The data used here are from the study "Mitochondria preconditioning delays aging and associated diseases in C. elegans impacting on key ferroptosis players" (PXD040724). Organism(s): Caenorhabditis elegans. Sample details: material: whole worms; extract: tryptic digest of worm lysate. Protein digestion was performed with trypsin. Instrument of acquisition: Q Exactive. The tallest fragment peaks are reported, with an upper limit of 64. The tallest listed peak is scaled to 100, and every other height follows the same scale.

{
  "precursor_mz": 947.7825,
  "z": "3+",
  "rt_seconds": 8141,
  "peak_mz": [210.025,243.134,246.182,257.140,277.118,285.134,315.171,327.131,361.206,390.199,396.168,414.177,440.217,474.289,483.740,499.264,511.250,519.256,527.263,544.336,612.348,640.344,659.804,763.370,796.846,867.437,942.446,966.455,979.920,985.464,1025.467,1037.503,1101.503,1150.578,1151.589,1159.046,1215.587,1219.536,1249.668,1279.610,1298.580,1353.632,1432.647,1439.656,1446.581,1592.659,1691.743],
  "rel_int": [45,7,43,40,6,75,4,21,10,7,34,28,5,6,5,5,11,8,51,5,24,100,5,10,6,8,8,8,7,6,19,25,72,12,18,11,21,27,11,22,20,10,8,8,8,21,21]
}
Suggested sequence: HFELLPNDAIVC[Carbamidomethyl]NVGHFDC[Carbamidomethyl]EIDVK
Probability: 99%
Precursor error: -0.2 ppm; Share of listed intensity explained: 81%; Bond coverage: 16 of 23; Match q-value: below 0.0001; Protein match: Adenosylhomocysteinase (ahcy-1, P27604); Precursor neutral mass: 2840.326 Da
What each peak is: {"b5": 640.344, "b2": 285.134, "y19 2+": 1101.503, "b4": 527.263, "y2": 246.182, "a2": 257.140, "b3-H2O": 396.168, "b3": 414.177, "y10": 1219.536, "b9": 1037.503, "a5": 612.348, "int PND": 327.131, "y13": 1592.659, "y14": 1691.743, "b22 2+": 1298.580, "y8": 1025.467, "b10": 1150.578, "b11": 1249.668, "int PNDAI": 511.250, "y3": 361.206, "y6": 763.370, "y12": 1432.647, "b9 2+": 519.256, "b8": 966.455, "int EL": 243.134, "int FEL": 390.199, "y13 2+": 796.846, "y4": 474.289, "int FE": 277.118, "y11 2+": 659.804, "b8 2+": 483.740, "int LPND": 440.217, "a4": 499.264}